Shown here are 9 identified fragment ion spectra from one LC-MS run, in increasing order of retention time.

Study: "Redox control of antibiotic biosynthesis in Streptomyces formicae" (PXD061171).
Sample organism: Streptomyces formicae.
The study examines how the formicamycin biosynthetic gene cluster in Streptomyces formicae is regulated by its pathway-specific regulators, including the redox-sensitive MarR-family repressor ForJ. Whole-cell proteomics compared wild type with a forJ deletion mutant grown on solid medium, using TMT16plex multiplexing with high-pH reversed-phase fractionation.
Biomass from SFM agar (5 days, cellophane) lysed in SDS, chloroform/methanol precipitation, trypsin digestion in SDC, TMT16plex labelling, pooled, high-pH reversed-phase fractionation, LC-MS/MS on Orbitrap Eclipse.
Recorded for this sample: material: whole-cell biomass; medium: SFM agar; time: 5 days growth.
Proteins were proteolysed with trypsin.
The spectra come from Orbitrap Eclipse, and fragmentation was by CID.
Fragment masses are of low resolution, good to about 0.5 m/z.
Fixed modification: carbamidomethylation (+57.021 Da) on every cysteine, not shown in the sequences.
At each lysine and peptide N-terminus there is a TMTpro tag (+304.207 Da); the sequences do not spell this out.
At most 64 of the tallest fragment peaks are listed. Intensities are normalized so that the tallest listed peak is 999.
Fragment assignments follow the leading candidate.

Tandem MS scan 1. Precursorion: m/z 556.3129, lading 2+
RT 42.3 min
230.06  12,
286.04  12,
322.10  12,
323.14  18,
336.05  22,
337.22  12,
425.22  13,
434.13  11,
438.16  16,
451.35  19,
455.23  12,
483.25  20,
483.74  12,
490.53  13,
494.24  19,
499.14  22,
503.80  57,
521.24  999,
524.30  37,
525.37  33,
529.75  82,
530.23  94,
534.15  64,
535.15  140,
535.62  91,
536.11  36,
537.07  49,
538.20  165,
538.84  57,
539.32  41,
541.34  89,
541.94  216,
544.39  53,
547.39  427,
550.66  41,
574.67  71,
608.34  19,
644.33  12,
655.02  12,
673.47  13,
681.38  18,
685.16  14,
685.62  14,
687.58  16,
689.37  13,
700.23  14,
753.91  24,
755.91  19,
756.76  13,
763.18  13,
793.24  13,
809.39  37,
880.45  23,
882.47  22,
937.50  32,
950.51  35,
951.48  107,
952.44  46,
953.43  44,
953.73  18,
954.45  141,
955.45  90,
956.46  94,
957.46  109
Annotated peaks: 547.39 -> p-H2O²⁺, 534.15 -> b3, 809.39 -> b5, 937.50 -> b7, 880.45 -> b6
Possible identities:
- GTAFQAGR - fairly confident
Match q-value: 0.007
Protein's organism: Streptomyces formicae
Precursor neutral mass: 1110.611 Da

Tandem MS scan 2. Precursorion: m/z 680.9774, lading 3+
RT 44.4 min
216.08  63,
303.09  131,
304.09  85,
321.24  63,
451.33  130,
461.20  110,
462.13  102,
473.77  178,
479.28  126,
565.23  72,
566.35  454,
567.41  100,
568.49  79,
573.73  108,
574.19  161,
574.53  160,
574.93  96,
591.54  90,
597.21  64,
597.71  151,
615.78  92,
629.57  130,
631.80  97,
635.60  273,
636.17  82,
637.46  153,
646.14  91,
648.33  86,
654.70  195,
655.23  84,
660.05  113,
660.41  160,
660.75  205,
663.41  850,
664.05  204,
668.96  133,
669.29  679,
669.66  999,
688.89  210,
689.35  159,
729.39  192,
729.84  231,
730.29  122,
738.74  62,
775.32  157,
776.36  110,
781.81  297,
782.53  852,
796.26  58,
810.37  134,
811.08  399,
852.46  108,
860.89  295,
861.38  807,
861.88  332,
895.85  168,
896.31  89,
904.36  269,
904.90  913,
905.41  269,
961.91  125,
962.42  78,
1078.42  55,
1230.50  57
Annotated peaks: 904.90 -> b14²⁺, 861.38 -> b13²⁺, 781.81 -> b11²⁺, 688.89 -> b10²⁺, 473.77 -> b6²⁺, 574.19 -> b8²⁺, 810.37 -> b12²⁺, 303.09 -> y3-H2O, 479.28 -> y5, 961.91 -> b15²⁺, 461.20 -> y5-H2O, 631.80 -> b9²⁺, 648.33 -> y6-NH3, 321.24 -> y3, 216.08 -> y2-H2O, 1078.42 -> y10-NH3
Possible identities:
- QRGQGDAEDDWGTSNT - confident
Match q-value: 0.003
Protein's organism: Streptomyces formicae
Precursor neutral mass: 2039.910 Da

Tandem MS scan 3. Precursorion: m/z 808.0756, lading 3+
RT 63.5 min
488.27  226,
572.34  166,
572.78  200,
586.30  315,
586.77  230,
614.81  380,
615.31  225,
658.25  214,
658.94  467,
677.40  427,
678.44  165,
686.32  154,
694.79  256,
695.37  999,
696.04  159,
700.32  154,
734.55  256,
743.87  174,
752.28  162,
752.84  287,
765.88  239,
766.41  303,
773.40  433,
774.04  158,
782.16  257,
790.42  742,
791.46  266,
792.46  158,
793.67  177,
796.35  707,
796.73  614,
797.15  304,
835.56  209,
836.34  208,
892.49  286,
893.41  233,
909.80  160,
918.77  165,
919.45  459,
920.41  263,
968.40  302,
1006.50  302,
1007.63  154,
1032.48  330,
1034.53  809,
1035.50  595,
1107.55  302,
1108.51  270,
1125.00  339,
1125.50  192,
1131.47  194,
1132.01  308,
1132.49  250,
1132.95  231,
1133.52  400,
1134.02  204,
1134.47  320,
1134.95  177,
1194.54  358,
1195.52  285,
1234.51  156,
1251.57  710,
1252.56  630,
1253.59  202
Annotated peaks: 1034.53 -> b6, 790.42 -> b4, 1251.57 -> y12, 1252.56 -> y12 isotope, 1035.50 -> b6 isotope, 919.45 -> b5, 677.40 -> b3, 614.81 -> b8²⁺, 1194.54 -> y11, 1125.00 -> b18²⁺, 1032.48 -> b16²⁺, 586.30 -> b7²⁺, 1107.55 -> y10, 968.40 -> b15²⁺, 1006.50 -> y9, 752.84 -> y14²⁺, 892.49 -> y8, 1195.52 -> y11 isotope, 791.46 -> b4 isotope, 920.41 -> b5 isotope, 694.79 -> y13²⁺, 765.88 -> b11²⁺, 488.27 -> y4, 658.25 -> b9²⁺, 835.56 -> y7, 918.77 -> b14²⁺, 678.44 -> b3 isotope, 1234.51 -> y12-NH3, 1007.63 -> y9 isotope
Possible identities:
- SWVIEDHGSTNGTFVQGQR - confident
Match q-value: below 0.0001
Protein's organism: Streptomyces formicae
Precursor neutral mass: 2421.205 Da

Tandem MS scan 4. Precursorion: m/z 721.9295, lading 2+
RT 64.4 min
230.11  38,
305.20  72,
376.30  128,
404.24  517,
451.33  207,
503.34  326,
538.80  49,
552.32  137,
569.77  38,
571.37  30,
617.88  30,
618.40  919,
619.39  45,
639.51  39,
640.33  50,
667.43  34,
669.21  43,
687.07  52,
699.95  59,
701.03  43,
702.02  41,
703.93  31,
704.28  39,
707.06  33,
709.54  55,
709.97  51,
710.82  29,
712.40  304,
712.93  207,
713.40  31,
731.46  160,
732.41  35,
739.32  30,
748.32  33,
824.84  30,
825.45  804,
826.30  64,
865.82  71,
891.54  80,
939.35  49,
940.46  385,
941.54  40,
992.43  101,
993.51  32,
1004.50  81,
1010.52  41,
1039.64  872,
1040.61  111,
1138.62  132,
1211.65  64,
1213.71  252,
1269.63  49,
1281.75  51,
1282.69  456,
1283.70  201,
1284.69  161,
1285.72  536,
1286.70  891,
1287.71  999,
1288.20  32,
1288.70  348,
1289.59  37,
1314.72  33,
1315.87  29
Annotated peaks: 618.40 -> b3, 1039.64 -> y6, 825.45 -> y4, 404.24 -> b1, 940.46 -> y5, 503.34 -> b2, 712.40 -> y3, 451.33 -> y1, 712.93 -> p-H2O²⁺, 731.46 -> b4, 552.32 -> y2, 376.30 -> a1, 1040.61 -> y6 isotope, 992.43 -> b6, 891.54 -> b5, 826.30 -> y4 isotope, 619.39 -> b3 isotope, 941.54 -> y5 isotope, 732.41 -> b4 isotope, 993.51 -> b6 isotope
Possible identities:
- VVDICTK - confident
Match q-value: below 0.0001
Protein's organism: Streptomyces formicae
Precursor neutral mass: 1441.844 Da

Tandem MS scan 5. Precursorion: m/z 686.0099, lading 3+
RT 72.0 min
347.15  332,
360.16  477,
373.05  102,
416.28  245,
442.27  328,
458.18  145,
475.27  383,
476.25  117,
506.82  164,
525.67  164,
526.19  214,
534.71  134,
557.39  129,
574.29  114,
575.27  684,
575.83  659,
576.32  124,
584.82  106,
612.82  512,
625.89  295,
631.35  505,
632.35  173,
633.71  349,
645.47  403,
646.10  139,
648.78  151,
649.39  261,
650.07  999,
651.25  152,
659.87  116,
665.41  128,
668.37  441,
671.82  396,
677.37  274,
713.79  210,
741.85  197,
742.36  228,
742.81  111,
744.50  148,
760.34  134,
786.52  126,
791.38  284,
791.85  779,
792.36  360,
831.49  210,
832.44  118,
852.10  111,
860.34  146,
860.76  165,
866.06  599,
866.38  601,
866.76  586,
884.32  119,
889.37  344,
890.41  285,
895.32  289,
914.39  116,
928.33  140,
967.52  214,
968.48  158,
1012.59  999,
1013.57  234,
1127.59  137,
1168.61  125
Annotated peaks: 791.85 -> b12²⁺, 575.27 -> b8-H2O²⁺, 631.35 -> y6, 475.27 -> y4, 889.37 -> y8, 347.15 -> y3, 967.52 -> b6, 741.85 -> b11²⁺, 632.35 -> y6 isotope, 968.48 -> b6 isotope, 648.78 -> b9²⁺, 458.18 -> y4-NH3, 760.34 -> y7, 884.32 -> b14²⁺, 476.25 -> y4 isotope, 574.29 -> y5
Possible identities:
- GDEFTITVEEGVQGDR - fairly confident
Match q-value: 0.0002
Protein's organism: Streptomyces formicae
Precursor neutral mass: 2055.008 Da

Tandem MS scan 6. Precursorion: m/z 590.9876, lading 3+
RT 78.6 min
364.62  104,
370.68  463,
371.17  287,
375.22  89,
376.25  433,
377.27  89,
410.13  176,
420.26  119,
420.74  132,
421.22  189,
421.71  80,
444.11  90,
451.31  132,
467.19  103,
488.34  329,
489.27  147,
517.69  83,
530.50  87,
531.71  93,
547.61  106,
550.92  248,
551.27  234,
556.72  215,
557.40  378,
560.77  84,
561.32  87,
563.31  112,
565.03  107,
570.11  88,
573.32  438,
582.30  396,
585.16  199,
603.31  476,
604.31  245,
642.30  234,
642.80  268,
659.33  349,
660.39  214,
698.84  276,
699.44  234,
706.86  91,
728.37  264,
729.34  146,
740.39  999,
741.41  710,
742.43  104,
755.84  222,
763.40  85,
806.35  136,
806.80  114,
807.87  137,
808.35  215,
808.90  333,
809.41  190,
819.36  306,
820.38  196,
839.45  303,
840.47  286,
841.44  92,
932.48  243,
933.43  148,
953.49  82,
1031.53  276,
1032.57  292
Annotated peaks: 740.39 -> y6, 603.31 -> y5, 370.68 -> y6²⁺, 376.25 -> b1, 659.33 -> b4, 488.34 -> y4, 819.36 -> b5, 839.45 -> y7, 1031.53 -> b7, 698.84 -> b10²⁺ or y12²⁺, 642.80 -> b9²⁺, 604.31 -> y5 isotope, 932.48 -> b6, 755.84 -> b11²⁺, 556.72 -> y9²⁺, 820.38 -> b5 isotope, 933.43 -> b6 isotope, 489.27 -> y4 isotope, 420.74 -> y7²⁺, 377.27 -> b1 isotope, 375.22 -> y3
Possible identities:
- APGECLVHDLISR - confident
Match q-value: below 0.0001
Protein's organism: Streptomyces formicae
Precursor neutral mass: 1769.941 Da

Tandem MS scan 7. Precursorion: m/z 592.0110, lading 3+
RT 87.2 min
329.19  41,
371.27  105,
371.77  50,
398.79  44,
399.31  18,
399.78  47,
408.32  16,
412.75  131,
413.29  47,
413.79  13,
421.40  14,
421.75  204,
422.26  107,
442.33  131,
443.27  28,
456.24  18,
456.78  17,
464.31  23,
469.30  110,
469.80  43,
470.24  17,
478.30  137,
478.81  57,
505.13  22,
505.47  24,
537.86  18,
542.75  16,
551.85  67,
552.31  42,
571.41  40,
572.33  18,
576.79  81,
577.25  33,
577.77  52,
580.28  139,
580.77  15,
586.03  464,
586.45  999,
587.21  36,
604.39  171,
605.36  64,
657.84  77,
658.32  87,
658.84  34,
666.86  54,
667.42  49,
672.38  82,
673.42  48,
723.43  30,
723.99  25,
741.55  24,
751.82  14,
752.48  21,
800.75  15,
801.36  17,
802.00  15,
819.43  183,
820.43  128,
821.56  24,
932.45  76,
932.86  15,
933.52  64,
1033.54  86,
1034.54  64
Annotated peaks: 421.75 -> b5²⁺, 819.43 -> y7, 604.39 -> b3, 478.30 -> b6²⁺, 442.33 -> y4, 412.75 -> b5-H2O²⁺, 469.30 -> b6-H2O²⁺, 371.27 -> b4²⁺, 658.32 -> b9-H2O²⁺ or b9-NH3²⁺, 1033.54 -> y9, 672.38 -> y6, 576.79 -> y10-H2O²⁺, 932.45 -> y8, 551.85 -> b7²⁺, 1034.54 -> y9 isotope, 605.36 -> b3 isotope, 666.86 -> b9²⁺, 329.19 -> y3, 571.41 -> y5, 443.27 -> y4 isotope, 505.47 -> b2, 741.55 -> b4, 572.33 -> y5 isotope
Possible identities:
- SIVHTLFTEIGPR - confident
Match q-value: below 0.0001
Protein's organism: Streptomyces formicae
Precursor neutral mass: 1773.011 Da

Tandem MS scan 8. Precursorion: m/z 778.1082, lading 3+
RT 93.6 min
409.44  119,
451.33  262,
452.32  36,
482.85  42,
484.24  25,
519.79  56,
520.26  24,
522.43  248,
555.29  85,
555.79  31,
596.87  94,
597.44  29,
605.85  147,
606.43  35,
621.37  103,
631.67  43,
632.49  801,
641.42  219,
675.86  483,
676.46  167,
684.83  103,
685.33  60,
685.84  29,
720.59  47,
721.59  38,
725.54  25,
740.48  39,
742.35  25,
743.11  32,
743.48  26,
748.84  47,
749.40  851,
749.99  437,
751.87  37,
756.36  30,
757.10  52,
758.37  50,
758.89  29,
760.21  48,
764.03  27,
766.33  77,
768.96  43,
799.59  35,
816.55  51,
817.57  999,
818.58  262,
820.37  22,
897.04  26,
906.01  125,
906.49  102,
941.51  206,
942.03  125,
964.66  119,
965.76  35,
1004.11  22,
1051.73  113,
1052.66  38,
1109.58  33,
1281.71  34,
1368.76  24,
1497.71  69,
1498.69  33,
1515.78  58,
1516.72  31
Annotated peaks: 817.57 -> y5, 749.40 -> b12-H2O²⁺, 632.49 -> b10-H2O²⁺, 675.86 -> b11-H2O²⁺, 818.58 -> y5 isotope, 451.33 -> y1, 522.43 -> y2, 641.42 -> b10²⁺, 941.51 -> b16²⁺, 605.85 -> b9²⁺, 906.01 -> b15²⁺, 964.66 -> y6, 409.44 -> y5²⁺, 1051.73 -> y7, 621.37 -> y3, 684.83 -> b11²⁺, 596.87 -> b9-H2O²⁺, 555.29 -> b8²⁺, 1515.78 -> b12, 757.10 -> y12²⁺, 758.37 -> b12²⁺, 720.59 -> y4, 482.85 -> y6²⁺, 1052.66 -> y7 isotope, 452.32 -> y1 isotope, 799.59 -> y5-H2O, 965.76 -> y6 isotope, 1281.71 -> b10, 1109.58 -> b8, 1516.72 -> b12 isotope, 897.04 -> b15-H2O²⁺, 1368.76 -> b11, 820.37 -> b5
Possible identities:
- SDIAEFAATASFPVVAK - confident
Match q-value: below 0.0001
Protein's organism: Streptomyces formicae
Precursor neutral mass: 2331.303 Da

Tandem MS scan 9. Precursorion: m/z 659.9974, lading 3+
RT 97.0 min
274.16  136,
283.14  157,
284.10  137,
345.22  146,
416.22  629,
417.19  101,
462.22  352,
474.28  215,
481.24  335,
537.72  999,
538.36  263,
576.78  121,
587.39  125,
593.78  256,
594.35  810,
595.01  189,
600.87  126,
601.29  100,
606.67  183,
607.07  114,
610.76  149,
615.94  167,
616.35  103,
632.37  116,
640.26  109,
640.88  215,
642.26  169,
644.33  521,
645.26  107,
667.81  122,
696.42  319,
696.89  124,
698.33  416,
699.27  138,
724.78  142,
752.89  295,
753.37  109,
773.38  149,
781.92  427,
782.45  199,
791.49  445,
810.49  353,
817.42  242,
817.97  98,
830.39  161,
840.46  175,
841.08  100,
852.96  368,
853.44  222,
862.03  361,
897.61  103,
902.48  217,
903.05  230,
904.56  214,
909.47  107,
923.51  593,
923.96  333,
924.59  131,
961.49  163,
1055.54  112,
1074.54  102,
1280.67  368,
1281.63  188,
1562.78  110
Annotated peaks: 416.22 -> y3, 781.92 -> b11²⁺, 698.33 -> y6, 1280.67 -> b8, 810.49 -> b4, 923.96 -> b13²⁺, 640.88 -> b8²⁺, 1281.63 -> b8 isotope, 830.39 -> b12²⁺, 724.78 -> b10²⁺, 699.27 -> y6 isotope, 576.78 -> b7²⁺, 1055.54 -> y9, 1562.78 -> b11, 417.19 -> y3 isotope, 601.29 -> y5
Possible identities:
- FWTAINDQPANPWN - fairly confident
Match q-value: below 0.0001
Protein's organism: Streptomyces formicae
Precursor neutral mass: 1976.970 Da